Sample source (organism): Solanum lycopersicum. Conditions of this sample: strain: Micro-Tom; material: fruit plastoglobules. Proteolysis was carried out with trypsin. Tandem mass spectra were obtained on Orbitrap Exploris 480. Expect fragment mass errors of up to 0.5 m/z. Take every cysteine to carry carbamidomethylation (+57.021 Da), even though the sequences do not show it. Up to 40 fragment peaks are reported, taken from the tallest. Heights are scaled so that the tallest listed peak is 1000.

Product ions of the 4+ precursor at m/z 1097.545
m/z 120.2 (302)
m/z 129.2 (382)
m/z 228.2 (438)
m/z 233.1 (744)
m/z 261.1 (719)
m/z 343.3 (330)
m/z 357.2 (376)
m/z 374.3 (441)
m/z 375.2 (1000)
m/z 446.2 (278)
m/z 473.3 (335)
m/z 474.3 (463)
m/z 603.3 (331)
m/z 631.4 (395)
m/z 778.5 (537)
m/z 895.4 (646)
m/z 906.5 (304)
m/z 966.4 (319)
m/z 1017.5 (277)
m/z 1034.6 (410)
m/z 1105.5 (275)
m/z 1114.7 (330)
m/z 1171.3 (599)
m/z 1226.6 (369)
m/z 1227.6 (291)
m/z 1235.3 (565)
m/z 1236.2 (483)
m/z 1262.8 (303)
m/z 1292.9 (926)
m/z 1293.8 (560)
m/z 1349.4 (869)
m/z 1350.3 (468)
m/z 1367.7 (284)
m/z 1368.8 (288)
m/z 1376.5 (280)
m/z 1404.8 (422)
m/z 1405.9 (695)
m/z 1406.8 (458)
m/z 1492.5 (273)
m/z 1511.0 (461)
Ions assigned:
mz,ion
374.3,y3 +QVK
473.3,y4 +V
631.4,y6 +SA
778.5,y7 +F
906.5,y8 +Q
1034.6,y9 +Q
1404.8,y12 +PCI
1171.3,y19 2+
1235.3,y20 2+ +Q
1292.9,y21 2+ +D
1349.4,y22 2+ +I
1405.9,y23 2+ +I
1511.0,y25 2+ +PI
1376.5,y34 3+
261.1,b2 +FL
375.2,b3 +N
474.3,b4 +V
603.3,b5 +E
1367.7,b11
1492.5,b24 2+
129.2,y1-H2O
228.2,y2-H2O
1017.5,y9-NH3
233.1,a2
446.2,a4
357.2,b3-H2O or y3-NH3
1105.5,y18-NH3 2+ or y18-H2O 2+
Candidates, best first: {"FLNVEMQDVKYPIIIDQNYCDRVEPCIQQFSAVQVK": 0.99}
Modifications: only the fixed ones
Chemical formula: C195H304N50O59S3
Calculated mass: 4386.1487 Da
Source protein: Polygalacturonase-2 (PG2, P05117)
Protein's organism: Solanum lycopersicum
Order taken from the database: F1-L2, M6-Y11, P12-I13, N18-E24, P25-I27, S31-A32, Q34-K36